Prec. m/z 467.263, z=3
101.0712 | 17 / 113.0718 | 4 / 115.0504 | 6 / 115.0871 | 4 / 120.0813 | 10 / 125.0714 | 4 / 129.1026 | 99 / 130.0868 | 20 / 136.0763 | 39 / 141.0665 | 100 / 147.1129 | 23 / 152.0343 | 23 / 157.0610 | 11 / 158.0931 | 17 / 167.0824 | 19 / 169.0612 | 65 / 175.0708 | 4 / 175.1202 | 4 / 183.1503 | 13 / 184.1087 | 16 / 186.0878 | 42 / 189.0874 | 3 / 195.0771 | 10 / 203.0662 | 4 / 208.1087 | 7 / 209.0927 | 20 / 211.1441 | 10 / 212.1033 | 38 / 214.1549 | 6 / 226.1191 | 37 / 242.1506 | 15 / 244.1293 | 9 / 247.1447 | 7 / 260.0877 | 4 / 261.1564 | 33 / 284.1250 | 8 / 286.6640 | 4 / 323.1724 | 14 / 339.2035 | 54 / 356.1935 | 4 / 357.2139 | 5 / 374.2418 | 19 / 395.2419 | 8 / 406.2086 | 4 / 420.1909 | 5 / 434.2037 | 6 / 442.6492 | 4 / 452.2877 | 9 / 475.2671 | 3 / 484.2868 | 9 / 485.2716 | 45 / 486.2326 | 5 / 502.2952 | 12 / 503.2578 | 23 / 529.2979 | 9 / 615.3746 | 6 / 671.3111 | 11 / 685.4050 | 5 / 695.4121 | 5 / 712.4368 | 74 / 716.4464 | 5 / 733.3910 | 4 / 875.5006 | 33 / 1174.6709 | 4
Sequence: ANPNKYPLQLNK
Conf.: 99%
Other contenders: none
Molecular formula: C63H102N18O18 | Calculated mass: 1398.7619 Da | Backbone bonds with an ion: 7 of 11 | Precursor neutral mass: 1398.767 Da
Annotated peaks:
147.1129 y1 +K
261.1564 y2 +N
374.2418 y3 +L
502.2952 y4 +Q
712.4368 y6 +PL
875.5006 y7 +Y
186.0878 b2 +AN
129.1026 y1-H2O
130.0868 y1-NH3
244.1293 y2-NH3
357.2139 y3-NH3
484.2868 y4-H2O
485.2716 y4-NH3
695.4121 y6-NH3
169.0612 b2-NH3
671.3111 b6-NH3
158.0931 a2
183.1503 int PL-CO
184.1087 int NP-CO
211.1441 int PL
212.1033 int NP
214.1549 int LQ-CO
242.1506 int LQ
339.2035 int PLQ
356.1935 int QLN
406.2086 int NKY
452.2877 int PLQL
101.0712 imm. Q
136.0763 imm. Y

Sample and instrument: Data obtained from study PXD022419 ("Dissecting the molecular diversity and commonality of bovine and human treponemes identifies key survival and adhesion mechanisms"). Sample details: material: cell pellet. Proteolysis: trypsin. Instrument: Q Exactive.